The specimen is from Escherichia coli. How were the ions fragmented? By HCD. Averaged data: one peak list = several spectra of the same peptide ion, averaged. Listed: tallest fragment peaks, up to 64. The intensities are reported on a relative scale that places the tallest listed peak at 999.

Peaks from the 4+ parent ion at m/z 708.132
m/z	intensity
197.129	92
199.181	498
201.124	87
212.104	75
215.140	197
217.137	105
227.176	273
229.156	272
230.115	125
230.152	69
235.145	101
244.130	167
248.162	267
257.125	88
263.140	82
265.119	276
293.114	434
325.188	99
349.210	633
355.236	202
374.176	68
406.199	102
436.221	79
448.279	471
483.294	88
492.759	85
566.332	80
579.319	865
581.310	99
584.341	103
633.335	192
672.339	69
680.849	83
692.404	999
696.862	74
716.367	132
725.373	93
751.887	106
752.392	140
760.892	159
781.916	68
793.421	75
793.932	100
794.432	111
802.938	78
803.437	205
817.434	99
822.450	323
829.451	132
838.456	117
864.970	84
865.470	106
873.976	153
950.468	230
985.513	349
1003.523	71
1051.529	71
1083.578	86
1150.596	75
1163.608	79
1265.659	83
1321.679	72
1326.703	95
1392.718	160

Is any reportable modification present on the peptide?
None to report.

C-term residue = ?
Lysine, written K.

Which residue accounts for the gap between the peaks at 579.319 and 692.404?
The spacing of 113.085 matches leucine or isoleucine (L/I), whose residue mass is 113.084.

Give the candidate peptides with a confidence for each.
LLQGATLQEALEHVTAAVYEIMVTTK
Confidence: 99%

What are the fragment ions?
248.162 = y2, 349.210 = y3, 448.279 = y4, 579.319 = y5, 692.404 = y6, 492.759 = y8^2+, 1083.578 = y9, 1326.703 = y12, 781.916 = y14^2+, 227.176 = b2, 355.236 = b3, 483.294 = b5, 584.341 = b6, 802.938 = b15^2+, 838.456 = b16^2+, 873.976 = b17^2+, 230.152 = y2-H2O, 803.437 = y7-H2O, 566.332 = b6-H2O, 793.932 = b15-H2O^2+, 794.432 = b15-NH3^2+, 829.451 = b16-H2O^2+, 864.970 = b17-H2O^2+, 865.470 = b17-NH3^2+, 199.181 = a2, 197.129 = internal TL-H2O, 201.124 = internal VT, 212.104 = internal GAT-H2O, 215.140 = internal TL, 230.115 = internal GAT, 235.145 = internal VY-CO, 244.130 = internal TAA, 257.125 = internal QGA, 263.140 = internal VY, 265.119 = internal YE-CO, 293.114 = internal YE, 374.176 = internal EIM, 406.199 = internal YEI